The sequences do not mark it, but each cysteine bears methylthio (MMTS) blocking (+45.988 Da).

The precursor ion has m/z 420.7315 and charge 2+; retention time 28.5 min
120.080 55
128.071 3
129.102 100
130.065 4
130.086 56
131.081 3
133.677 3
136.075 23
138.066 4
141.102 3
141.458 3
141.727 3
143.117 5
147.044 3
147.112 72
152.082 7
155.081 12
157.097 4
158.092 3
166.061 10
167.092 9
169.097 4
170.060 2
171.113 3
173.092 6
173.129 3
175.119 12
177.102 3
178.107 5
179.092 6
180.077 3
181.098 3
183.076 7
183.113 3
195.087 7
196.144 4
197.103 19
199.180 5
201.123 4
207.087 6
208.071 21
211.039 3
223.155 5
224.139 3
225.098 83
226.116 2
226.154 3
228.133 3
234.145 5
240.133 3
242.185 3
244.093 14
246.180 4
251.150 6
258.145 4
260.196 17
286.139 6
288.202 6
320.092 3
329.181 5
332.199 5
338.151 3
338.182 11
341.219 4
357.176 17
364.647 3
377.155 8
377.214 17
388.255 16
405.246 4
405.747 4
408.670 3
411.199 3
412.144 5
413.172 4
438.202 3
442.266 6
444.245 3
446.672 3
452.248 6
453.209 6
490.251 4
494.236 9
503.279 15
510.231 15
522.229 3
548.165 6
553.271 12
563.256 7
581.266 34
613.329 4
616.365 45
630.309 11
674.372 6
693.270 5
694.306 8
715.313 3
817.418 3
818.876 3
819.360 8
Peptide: SHLDGALK - very strong
Calculated mass: 839.4501 Da
Explained intensity: 57%
Cleavages seen: 7 of 7
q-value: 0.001
Precursor neutral mass: 839.448 Da
Stretches of unproven order: none
Ion assignments: y1 at 147.112; y2 at 260.196; y4 at 388.255; y5 at 503.279; y6 at 616.365; y7(2+) at 377.214; b2 at 225.098; b3 at 338.182; b4 at 453.209; b5 at 510.231; b6 at 581.266; y1-18 at 129.102; y1-17 at 130.086; y2-18 at 242.185; b2-18 at 207.087; b6-18 at 563.256; a2 at 197.103; a6 at 553.271; internal-HL-28 at 223.155; internal-DGA at 244.093; internal-HL at 251.150; internal-LDG at 286.139; internal-LDGA at 357.176

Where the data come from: Sample source (organism): Marchantia polymorpha. Enzyme used for proteolysis: trypsin. MS instrument: Orbitrap Exploris 480 | fragmentation: HCD.